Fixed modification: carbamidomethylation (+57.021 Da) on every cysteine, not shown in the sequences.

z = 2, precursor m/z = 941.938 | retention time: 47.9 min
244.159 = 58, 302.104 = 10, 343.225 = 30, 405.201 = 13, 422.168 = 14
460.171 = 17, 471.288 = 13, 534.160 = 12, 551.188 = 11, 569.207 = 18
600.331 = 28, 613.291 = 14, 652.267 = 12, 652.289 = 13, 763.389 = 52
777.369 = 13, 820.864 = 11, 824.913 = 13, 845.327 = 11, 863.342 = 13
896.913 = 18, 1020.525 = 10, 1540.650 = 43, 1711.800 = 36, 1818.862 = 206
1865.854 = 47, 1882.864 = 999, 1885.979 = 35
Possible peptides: {"GNYSM(ox)FFEKYEQVPK": "90%"}
Modifications: oxidation on M5 | Elemental formula: C87H123N19O26S | Monoisotopic mass: 1881.8607 Da | Cleavages seen: 8 of 14 | Measured neutral mass: 1881.861 Da
Annotation: 422.17 b4 | 471.29 y4 | 551.19 b5-H2O | 569.21 b5 | 600.33 y5 | 652.27 b6-CH4SO | 763.39 y6 | 845.33 b7-H2O | 863.34 b7 | 1020.53 y8 | 1540.65 b12 | 1711.80 y13 | 1882.86 precursor

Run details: Peptides were generated by digestion with trypsin.